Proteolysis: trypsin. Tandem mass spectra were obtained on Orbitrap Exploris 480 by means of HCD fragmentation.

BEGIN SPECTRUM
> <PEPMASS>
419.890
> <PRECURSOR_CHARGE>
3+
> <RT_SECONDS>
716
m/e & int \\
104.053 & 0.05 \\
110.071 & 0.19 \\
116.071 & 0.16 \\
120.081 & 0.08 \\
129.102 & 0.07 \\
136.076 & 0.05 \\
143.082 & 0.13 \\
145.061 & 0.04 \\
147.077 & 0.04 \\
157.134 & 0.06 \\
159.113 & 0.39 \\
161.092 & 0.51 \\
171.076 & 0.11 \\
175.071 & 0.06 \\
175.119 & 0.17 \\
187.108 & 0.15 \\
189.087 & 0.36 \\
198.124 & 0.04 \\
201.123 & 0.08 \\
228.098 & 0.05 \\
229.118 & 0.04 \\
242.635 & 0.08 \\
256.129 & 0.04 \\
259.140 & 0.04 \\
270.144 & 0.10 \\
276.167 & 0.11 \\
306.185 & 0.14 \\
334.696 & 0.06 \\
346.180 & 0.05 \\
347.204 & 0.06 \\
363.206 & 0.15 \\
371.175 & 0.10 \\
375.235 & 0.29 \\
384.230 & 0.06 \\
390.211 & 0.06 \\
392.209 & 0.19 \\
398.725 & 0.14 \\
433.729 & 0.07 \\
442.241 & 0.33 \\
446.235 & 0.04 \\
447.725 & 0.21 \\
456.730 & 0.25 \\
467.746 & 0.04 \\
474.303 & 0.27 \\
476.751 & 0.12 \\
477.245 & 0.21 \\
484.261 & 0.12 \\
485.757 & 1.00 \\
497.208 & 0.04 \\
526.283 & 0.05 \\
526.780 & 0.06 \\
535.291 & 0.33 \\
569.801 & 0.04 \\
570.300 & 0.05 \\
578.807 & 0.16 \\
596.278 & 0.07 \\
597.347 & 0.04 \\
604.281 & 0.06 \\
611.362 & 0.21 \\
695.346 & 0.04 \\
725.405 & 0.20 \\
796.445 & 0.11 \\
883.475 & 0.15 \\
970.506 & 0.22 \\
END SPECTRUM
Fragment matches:
y(1) +R: 175.119
y(2) +T: 276.167
y(3) +V: 375.235
y(4) +V: 474.303
y(5) +H: 611.362
y(5)(2+): 306.185
y(6) +N: 725.405
y(6)(2+): 363.206
y(7) +A: 796.445
y(7)(2+): 398.725
y(8) +S: 883.475
y(8)(2+): 442.241
y(9) +S: 970.506
y(9)(2+): 485.757
y(10)(2+) +V: 535.291
y(11)(2+) +S: 578.807
b(2) +TS: 189.087
y(2)-17: 259.140
y(7)-17(2+): 390.211
y(8)-17(2+): 433.729
y(9)-18(2+): 476.751
y(9)-17(2+): 477.245
y(10)-18(2+): 526.283
y(10)-17(2+): 526.780
y(11)-18(2+): 569.801
b(2)-18: 171.076
b(3)-18: 270.144
a(2): 161.092
internal-SS-28: 147.077
internal-SV-28: 159.113
internal-SS: 175.071
internal-SV: 187.108
internal-VT: 201.123
imm(H): 110.071
y(11)-18(2+) isotope: 570.300
Candidate: TSVSSANHVVTR, very strong, 99%
Modifications: none | Monoisotopic mass: 1256.6473 Da | Explained intensity: 74% | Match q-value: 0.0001